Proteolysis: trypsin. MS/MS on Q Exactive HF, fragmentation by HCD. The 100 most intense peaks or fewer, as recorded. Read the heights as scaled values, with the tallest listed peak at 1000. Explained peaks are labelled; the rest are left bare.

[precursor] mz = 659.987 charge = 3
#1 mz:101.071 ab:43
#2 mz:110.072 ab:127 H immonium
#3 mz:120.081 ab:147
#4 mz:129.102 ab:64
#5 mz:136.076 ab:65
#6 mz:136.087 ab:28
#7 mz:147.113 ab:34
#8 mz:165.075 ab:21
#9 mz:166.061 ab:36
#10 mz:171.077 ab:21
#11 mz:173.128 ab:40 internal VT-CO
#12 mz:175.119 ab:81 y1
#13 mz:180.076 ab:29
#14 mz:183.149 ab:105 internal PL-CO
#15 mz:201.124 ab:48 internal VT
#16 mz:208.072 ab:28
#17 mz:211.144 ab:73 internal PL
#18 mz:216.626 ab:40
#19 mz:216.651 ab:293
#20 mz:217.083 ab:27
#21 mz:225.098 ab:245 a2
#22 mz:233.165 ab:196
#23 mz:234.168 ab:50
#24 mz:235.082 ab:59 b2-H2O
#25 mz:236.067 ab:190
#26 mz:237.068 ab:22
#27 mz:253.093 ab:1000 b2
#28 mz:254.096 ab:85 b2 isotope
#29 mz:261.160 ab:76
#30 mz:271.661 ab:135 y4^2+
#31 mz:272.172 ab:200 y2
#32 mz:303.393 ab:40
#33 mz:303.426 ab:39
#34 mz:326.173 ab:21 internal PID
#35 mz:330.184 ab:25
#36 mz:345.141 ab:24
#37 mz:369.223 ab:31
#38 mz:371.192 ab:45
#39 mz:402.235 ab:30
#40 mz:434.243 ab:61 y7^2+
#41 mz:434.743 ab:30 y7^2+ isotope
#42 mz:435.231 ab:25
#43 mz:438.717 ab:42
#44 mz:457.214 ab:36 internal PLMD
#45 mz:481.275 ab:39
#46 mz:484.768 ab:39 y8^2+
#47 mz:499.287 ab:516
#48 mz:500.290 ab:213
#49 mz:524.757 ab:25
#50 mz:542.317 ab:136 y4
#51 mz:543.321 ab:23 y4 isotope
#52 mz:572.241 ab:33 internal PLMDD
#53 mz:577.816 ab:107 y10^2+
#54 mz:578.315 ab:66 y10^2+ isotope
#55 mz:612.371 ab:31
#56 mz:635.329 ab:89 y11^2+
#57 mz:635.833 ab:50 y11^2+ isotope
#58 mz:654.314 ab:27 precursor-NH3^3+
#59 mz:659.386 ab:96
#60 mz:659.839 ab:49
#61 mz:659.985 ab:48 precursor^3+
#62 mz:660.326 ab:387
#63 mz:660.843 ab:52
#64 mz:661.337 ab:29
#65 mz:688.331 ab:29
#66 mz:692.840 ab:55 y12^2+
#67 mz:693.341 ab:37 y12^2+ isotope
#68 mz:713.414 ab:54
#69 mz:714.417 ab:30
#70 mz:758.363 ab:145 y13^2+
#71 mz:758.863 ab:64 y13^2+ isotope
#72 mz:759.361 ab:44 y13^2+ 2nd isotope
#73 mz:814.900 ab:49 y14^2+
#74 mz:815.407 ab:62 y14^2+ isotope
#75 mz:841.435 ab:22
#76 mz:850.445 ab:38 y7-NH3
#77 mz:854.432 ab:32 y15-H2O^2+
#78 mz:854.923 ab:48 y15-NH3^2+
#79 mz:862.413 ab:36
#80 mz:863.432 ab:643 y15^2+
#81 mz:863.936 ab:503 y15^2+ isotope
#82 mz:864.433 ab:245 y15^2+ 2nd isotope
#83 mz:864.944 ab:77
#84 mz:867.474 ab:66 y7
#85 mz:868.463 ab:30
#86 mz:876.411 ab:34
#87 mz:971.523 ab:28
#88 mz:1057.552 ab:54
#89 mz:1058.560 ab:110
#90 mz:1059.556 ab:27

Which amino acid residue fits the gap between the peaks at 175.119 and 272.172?
With a residue mass of 97.053, proline (P) matches the gap of 97.053.

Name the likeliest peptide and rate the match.
- DHPLMDDSVTPIDNRPR, almost certain

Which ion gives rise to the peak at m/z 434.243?
The peak at m/z 434.243 is the ion y7^2+, which here means the last 7 residues (PIDNRPR), charge 2+.

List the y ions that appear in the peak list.
y1, y2, y4, y7, y8, y10, y11, y12, y13, y14 and y15.